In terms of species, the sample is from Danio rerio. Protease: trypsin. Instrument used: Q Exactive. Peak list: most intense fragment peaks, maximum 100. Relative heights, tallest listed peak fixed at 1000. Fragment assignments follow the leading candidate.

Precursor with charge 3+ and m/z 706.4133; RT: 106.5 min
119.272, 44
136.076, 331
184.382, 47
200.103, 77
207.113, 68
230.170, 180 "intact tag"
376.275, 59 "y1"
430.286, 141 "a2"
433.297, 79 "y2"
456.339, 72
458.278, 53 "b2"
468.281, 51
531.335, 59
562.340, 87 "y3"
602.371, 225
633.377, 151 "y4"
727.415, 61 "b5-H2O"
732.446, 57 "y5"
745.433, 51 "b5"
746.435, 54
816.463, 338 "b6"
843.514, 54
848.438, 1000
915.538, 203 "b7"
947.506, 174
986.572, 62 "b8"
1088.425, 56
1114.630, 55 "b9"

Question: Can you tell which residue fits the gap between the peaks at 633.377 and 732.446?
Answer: Difference 99.069, in line with valine (V) (residue mass 99.068).

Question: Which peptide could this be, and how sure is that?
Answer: (tmt)-EVISSAVAQVTAVAEGK(tmt)
Reliability: 90%
Other possibilities: none found

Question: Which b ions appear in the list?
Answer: b2, b5, b6, b7, b8 and b9.